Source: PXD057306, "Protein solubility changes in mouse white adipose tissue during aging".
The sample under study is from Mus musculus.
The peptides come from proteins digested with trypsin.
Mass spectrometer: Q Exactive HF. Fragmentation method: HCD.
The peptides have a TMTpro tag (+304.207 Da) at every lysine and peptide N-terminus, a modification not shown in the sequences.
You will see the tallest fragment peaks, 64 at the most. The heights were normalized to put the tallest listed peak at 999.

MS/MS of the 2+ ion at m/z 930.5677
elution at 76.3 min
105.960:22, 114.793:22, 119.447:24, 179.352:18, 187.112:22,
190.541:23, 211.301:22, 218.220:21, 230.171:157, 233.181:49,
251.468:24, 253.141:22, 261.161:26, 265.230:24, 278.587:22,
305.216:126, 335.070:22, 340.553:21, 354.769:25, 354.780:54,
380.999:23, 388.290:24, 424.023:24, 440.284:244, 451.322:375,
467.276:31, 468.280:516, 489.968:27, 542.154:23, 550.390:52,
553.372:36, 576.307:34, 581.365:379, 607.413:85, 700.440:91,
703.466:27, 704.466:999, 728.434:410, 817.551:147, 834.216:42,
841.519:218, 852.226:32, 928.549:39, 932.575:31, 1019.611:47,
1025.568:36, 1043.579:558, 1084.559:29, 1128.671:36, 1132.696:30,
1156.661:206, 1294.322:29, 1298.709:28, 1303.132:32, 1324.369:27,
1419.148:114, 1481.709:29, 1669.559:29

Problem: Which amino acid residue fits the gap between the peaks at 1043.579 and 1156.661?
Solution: The gap amounts to 113.082; the matching residue is leucine or isoleucine (L/I) at residue mass 113.084.

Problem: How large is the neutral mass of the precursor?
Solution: Computed: 1859.121 Da. Method: (m/z − 1.00728) × 2.

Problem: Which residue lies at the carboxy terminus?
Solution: It is lysine (K).

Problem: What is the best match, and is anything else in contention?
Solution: YLFLSDLPGVK
Confidence: 99%
Competing matches: none in contention

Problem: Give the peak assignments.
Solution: internal LF at 261.161, whole tag at 305.216, a1 at 440.284, y1 at 451.322, b1 at 468.280, y2 at 550.390, a2 at 553.372, b2 at 581.365, y3 at 607.413, a3 at 700.440, y4 at 704.466, b3 at 728.434, y5 at 817.551, b4 at 841.519, b5 at 928.549, y6 at 932.575, y7 at 1019.611, b6-H2O at 1025.568, b6 at 1043.579, a7 at 1128.671, y8 at 1132.696, b7 at 1156.661

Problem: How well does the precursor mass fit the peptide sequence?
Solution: The m/z calculates to 930.5600, so the error is +8.3 ppm.